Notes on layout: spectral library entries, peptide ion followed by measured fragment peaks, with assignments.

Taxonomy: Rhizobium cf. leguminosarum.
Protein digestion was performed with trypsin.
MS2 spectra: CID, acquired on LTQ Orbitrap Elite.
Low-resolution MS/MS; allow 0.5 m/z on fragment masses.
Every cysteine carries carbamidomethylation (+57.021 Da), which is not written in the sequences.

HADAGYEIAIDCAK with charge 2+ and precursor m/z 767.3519
262.0 9
306.0 16 b3-H2O
323.9 10 b3
344.9 5
378.0 25 y3
395.0 10 b4
406.0 6
407.0 6
423.0 71
424.0 28
452.2 5 b5
493.0 27 y4
494.0 7 y4 isotope
521.3 6 b10++
538.1 8
539.1 6
606.2 15 y5
615.2 16 b6
636.1 8
651.2 63
652.2 79
677.2 25 y6
678.2 8 y6 isotope
705.2 6
722.0 7
726.3 6 b7-H2O
731.2 6
732.3 13
735.2 10
735.7 8
744.2 18 b7
745.1 9 b7 isotope
748.3 12
749.3 36
750.2 24
758.3 50 prec-H2O++
758.7 34
790.3 20 y7
791.3 6 y7 isotope
857.3 30 b8
858.2 11 b8 isotope
919.4 21 y8
920.5 6 y8 isotope
928.3 19 b9
929.2 13 b9 isotope
1041.4 24 b10
1042.4 10 b10 isotope
1082.4 16 y9
1083.4 9 y9 isotope
1139.4 42 y10
1140.5 21 y10 isotope
1156.5 32 b11
1157.5 10 b11 isotope
1210.5 36 y11
1211.5 26 y11 isotope
1308.5 5 y12-NH3
1316.6 6 b12
1317.5 6 b12 isotope
1325.6 100 y12
1326.5 65 y12 isotope
1387.5 9 b13
1388.5 6 b13 isotope
1396.6 24 y13
1397.6 20 y13 isotope
Probability correct: 99%